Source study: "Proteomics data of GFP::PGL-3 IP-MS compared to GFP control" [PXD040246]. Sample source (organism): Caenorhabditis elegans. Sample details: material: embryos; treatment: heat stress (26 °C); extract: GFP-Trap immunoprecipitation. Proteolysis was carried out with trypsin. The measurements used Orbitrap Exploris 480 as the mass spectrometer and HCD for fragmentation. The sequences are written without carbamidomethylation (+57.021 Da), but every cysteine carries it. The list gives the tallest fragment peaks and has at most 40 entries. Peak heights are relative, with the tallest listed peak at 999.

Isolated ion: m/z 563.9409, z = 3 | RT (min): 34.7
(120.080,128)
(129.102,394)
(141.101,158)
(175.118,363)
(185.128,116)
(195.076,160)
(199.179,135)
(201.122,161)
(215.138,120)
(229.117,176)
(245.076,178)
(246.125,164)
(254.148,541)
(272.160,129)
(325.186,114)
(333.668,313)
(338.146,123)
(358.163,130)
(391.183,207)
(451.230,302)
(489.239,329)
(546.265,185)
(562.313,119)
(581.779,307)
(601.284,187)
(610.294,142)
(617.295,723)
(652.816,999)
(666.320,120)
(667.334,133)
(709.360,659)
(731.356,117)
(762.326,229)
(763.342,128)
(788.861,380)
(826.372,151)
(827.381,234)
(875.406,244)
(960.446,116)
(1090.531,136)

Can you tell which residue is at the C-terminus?
Arginine [R].

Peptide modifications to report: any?
Nope.

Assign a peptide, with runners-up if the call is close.
IDELESKLEEAEER
Assignment confidence: 0.90

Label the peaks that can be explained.
175.118 y1
762.326 y6
875.406 y7
1090.531 y9
610.294 y10(2+)
731.356 y12(2+)
788.861 y13(2+)
229.117 b2
358.163 b3
601.284 y10-H2O(2+)
201.122 a2

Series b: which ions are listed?
b2 and b3.